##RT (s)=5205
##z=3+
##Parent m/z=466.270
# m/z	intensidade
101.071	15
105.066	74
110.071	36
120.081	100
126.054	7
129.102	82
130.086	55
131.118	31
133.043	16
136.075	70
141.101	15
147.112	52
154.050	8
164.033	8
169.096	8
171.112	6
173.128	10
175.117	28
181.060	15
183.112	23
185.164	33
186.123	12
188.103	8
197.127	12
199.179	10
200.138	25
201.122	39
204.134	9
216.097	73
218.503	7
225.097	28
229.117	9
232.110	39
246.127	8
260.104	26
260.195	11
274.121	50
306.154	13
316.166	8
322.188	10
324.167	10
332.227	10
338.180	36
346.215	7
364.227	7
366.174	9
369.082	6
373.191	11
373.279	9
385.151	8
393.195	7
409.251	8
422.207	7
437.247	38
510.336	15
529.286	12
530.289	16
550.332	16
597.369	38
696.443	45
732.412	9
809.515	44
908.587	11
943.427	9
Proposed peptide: SQLC[Carbamidomethyl]VIVSHIIK
Probability: 99%
Lower-ranked matches: -
Formula: C62H109N17O17S
Share of listed intensity explained: 42%
Backbone bonds with an ion: 9 of 11
Order not fixed by the main ion series: S1-Q2, L3-C4
Fragment assignments: y(1) (147.112), y(2) (260.195), y(3) (373.279), y(4) (510.336), y(5) (597.369), y(6) (696.443), y(7) (809.515), y(8) (908.587), b(2) (216.097), y(1)-H2O (129.102), y(1)-NH3 (130.086), a(2) (188.103), int. VSH-H2O (306.154), int. VSH (324.167), int. SHI (338.180), int. LC[Carbamidomethyl]V (373.191), int. IVSH (437.247), imm(Q) (101.071), imm(H) (110.071), imm(C(cam)) (133.043)

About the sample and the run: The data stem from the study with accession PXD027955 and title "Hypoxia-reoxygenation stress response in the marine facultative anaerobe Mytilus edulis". The sample under study is from Mytilus edulis. Experimental condition: material: digestive gland mitochondria; extract: phosphoprotein enrichment; treatment: normoxic control. The proteins underwent trypsin digestion. Data were collected on Q Exactive.